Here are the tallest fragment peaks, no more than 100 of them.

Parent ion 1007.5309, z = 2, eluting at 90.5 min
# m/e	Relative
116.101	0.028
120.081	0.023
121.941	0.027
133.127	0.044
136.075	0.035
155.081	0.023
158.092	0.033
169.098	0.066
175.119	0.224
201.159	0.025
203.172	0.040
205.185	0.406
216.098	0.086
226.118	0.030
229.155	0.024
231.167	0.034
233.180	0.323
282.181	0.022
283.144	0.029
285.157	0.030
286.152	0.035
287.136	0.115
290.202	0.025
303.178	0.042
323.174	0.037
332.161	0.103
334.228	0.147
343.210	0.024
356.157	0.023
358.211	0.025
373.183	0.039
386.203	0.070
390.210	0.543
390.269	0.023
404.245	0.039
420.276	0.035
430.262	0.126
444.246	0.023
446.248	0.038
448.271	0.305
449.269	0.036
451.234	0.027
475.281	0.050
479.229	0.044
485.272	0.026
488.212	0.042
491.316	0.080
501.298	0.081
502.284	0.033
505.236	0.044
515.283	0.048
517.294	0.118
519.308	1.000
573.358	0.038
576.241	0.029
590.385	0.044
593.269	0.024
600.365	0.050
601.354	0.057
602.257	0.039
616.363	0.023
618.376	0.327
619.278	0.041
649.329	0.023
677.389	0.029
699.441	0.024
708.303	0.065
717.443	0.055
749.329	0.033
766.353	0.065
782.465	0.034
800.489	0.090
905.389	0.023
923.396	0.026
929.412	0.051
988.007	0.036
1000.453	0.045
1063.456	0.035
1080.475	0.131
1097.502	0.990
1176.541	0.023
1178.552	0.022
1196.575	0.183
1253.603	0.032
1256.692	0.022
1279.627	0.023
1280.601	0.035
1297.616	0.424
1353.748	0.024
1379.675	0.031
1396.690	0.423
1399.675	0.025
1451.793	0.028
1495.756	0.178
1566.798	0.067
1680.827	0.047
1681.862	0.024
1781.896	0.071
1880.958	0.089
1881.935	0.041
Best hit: [+32.0564]-TVTNAVVTVPAYFNDSQR
Probability correct: 90%
Also possible: none
Elemental formula: C89H136[2H]4N24O29
Backbone bonds with an ion: 17 of 17
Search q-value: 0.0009
Precursor neutral mass: 2013.047 Da
Peaks accounted for: 120.081 F immonium | 136.075 Y immonium | 158.092 y(1)-NH3 | 169.098 PA internal | 175.119 y(1) | 205.185 a(2) | 216.098 TN internal | 233.180 b(2) | 285.157 NAV internal | 286.152 y(2)-NH3 | 287.136 TNA internal | 303.178 y(2) | 332.161 PAY internal | 334.228 b(3) | 373.183 y(3)-NH3 | 386.203 VTNA internal | 390.210 y(3) | 420.276 a(4) | 430.262 b(4)-H2O | 448.271 b(4) | 479.229 PAYF internal | 488.212 y(4)-NH3 | 491.316 a(5) | 501.298 b(5)-H2O | 502.284 b(5)-NH3 | 505.236 y(4) | 519.308 b(5) | 590.385 a(6) | 593.269 PAYFN internal | 600.365 b(6)-H2O | 601.354 b(6)-NH3 | 602.257 y(5)-NH3 | 618.376 b(6) | 619.278 y(5) | 699.441 b(7)-H2O | 708.303 PAYFND internal | 717.443 b(7) | 749.329 y(6)-NH3 | 766.353 y(6) | 800.489 b(8)-H2O | 929.412 y(7) | 1000.453 y(8) | 1080.475 y(9)-NH3 | 1097.502 y(9) | 1178.552 y(10)-H2O | 1196.575 y(10) | 1280.601 y(11)-NH3 | 1297.616 y(11) | 1396.690 y(12) | 1495.756 y(13) | 1566.798 y(14) | 1680.827 y(15) | 1781.896 y(16) | 1880.958 y(17)

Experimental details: Organism(s): Mus musculus. Sample details: strain: C57BL/6; material: primary cortical neurons (embryonic, 7 days in vitro); medium: neurobasal medium with B27; extract: N-terminal peptide enrichment (TAILS); fraction: fraction 1. Peptides were produced with trypsin as the protease. The fragmentation method was HCD, and the measurements were made on LTQ Orbitrap.